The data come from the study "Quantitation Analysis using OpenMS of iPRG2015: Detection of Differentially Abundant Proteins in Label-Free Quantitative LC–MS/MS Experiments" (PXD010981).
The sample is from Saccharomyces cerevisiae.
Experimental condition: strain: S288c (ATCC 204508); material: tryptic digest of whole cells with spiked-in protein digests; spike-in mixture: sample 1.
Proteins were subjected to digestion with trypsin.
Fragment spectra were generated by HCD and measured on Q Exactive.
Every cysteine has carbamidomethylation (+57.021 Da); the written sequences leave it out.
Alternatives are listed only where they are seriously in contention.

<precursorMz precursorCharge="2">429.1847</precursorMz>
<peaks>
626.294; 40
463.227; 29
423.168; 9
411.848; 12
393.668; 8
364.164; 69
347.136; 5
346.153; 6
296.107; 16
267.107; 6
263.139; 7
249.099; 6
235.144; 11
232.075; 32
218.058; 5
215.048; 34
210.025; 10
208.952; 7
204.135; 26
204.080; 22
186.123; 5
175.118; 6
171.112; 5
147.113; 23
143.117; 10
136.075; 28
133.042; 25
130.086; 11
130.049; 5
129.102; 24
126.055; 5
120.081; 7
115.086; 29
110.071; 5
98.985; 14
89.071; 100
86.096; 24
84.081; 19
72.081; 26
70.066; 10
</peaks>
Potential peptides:
* ACYVCGK [99%]
Chemical formula: C35H56N10O11S2
Mass error: -2.7 ppm
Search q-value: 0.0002
From protein: Zinc finger protein GIS2 (GIS2, P53849)
Residues: 5-11
Protein's organism: Saccharomyces cerevisiae
Peak identities:
mz,ion
147.11,y1
204.14,y2
364.16,y3
463.23,y4
626.29,y5
393.67,y6^2
232.08,b2
129.10,y1-18
130.09,y1-17
186.12,y2-18
346.15,y3-18
347.14,y3-17
204.08,a2
218.06,internal CG
235.14,internal YV-28
263.14,internal YV
423.17,internal CYV
72.08,immonium V
84.08,immonium K-17
133.04,immonium C(cam)
136.08,immonium Y